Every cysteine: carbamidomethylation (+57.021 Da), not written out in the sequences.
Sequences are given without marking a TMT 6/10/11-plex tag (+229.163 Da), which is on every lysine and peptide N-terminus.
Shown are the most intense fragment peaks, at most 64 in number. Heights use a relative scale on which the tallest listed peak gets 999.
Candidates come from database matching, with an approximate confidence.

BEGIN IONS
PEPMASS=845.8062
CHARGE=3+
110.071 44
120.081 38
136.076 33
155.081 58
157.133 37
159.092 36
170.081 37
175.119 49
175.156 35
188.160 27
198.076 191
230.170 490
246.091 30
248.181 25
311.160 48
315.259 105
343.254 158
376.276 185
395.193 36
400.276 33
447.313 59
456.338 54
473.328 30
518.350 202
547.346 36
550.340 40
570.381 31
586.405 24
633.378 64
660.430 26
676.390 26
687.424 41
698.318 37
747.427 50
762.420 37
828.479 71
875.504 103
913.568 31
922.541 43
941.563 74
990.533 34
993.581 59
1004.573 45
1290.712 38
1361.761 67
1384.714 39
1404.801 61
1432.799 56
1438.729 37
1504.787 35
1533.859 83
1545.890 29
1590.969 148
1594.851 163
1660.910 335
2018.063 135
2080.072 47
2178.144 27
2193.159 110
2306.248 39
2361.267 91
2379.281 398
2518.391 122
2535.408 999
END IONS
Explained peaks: nothing assigned
Suggested sequence: no reliable match
Neutral mass: 2534.397 Da

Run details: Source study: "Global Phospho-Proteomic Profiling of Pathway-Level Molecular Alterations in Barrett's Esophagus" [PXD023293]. The material is from Homo sapiens. Experimental condition: material: esophageal biopsy; multiplexed: Barrett's esophagus, paired adjacent normal and non-Barrett's control biopsies. Protein cleavage by trypsin. Measurements were performed with Q Exactive HF-X as the instrument. Peaks come from MaxQuant's processed lists, in which most multiply charged fragments are given as 1+.